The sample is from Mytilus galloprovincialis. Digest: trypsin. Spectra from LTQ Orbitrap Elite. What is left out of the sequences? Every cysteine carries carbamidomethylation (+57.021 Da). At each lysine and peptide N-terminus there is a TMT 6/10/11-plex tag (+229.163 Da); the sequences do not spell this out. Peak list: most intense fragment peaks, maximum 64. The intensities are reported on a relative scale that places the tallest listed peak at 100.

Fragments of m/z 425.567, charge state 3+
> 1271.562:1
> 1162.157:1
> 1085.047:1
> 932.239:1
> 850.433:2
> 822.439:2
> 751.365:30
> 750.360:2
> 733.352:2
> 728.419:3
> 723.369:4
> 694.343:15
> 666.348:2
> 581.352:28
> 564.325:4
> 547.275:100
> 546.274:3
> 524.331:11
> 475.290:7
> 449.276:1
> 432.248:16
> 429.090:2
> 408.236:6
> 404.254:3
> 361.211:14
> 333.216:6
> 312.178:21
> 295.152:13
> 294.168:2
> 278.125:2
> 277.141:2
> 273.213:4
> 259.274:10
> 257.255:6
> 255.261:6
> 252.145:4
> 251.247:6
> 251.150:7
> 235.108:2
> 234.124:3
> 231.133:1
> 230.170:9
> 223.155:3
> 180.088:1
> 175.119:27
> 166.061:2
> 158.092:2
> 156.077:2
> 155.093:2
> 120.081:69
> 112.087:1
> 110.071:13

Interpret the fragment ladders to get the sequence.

The precursor has m/z 425.567 and charge 3+, which gives a neutral mass of 1273.679 Da.

The y series goes from the C-terminus, and its starting value is water plus a proton (19.018):
y1 175.119: +156.101 = R
y2 312.178: +137.059 = H
y4 524.331: +212.153 = tentatively L/I + V, order unknown
y5 581.352: +57.021 = G
y6 728.419: +147.067 = F
How far from the last y ion to MH+? 546.27 = tentatively M + W, after taking off the terminal +229.16, order unknown

From a start of one proton (1.007), the b ions read from the N-terminal end:
b1 361.211: +360.204 = M with the terminal +229.16
b2 432.248: +71.037 = A
b3 547.275: +115.027 = D
b4 694.343: +147.068 = F
b5 751.365: +57.022 = G
b6 850.433: +99.068 = V
Subtracting water and the last b ion from MH+: 406.24 = unidentified residues

The complement of y 312.178 lies 113.08 from b 850.433: L/I

matched_peptide = MADFGVLHR; calculated_mass = 1273.680 Da. Note that the steps do not separate L from I.

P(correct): 99%
Identified fragments:
110.071 imm H
112.087 imm R-NH3
120.081 imm F
158.092 y1-NH3
175.119 y1
223.155 int(LH-CO)
230.170 intact tag
251.150 int(LH)
294.168 y2-H2O
295.152 y2-NH3
312.178 y2
333.216 a1
361.211 b1
404.254 a2
408.236 y3-NH3
432.248 b2
524.331 y4
547.275 b3
564.325 y5-NH3
581.352 y5
666.348 a4
694.343 b4
723.369 a5
728.419 y6
733.352 b5-H2O
751.365 b5
822.439 a6
850.433 b6